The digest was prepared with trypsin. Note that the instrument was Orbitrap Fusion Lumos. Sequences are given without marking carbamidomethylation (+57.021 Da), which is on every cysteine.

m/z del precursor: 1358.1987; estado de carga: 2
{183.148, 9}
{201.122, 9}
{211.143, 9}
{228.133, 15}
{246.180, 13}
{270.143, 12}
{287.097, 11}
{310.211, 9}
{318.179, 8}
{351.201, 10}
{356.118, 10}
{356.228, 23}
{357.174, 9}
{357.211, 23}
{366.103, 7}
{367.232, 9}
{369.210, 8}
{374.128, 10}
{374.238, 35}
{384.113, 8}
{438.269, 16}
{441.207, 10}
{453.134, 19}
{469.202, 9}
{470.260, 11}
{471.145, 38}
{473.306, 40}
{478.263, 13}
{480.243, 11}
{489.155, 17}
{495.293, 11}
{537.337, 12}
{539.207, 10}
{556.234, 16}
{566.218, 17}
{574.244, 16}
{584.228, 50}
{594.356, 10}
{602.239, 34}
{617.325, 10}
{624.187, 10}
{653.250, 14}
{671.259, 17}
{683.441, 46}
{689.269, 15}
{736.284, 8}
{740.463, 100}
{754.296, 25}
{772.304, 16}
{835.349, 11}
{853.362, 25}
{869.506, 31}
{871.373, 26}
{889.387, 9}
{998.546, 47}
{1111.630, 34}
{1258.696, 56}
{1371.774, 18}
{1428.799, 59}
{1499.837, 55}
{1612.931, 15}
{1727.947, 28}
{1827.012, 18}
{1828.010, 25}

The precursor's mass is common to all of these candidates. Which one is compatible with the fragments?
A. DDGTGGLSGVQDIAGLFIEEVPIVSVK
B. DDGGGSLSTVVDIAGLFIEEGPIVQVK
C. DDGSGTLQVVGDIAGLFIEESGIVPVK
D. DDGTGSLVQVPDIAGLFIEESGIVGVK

DDGGGSLSTVVDIAGLFIEEGPIVQVK, labeled B. How many b and y ions does each candidate match? 1 for A, 19 for B, 1 for C and 1 for D.

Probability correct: 0.99
Peak identities: {"y(7)": 740.463, "y(13)": 1428.799, "y(11)": 1258.696, "y(14)": 1499.837, "b(7)-H2O": 584.228, "y(9)": 998.546, "y(6)": 683.441, "y(4)": 473.306, "b(6)-H2O": 471.145, "y(3)": 374.238, "b(7)": 602.239, "y(10)": 1111.630, "y(8)": 869.506, "y(16)": 1727.947, "b(10)-H2O": 871.373, "y(17) isotope": 1828.010, "y(3)-NH3": 357.211, "y(3)-H2O": 356.228, "y(17)": 1827.012, "y(12)": 1371.774, "b(8)-H2O": 671.259, "b(6)": 489.155, "a(7)": 574.244, "PIVQ internal": 438.269, "b(9)-H2O": 772.304, "y(15)": 1612.931, "VQ internal": 228.133, "b(8)": 689.269, "y(2)": 246.180, "PIVQV internal": 537.337, "DGGG internal": 287.097, "SL internal": 201.122, "DIAG internal": 357.174, "b(10)": 889.387, "PI-CO internal": 183.148, "PI internal": 211.143, "PIV internal": 310.211, "GPIV internal": 367.232, "b(5)-H2O": 384.113, "GLF internal": 318.179}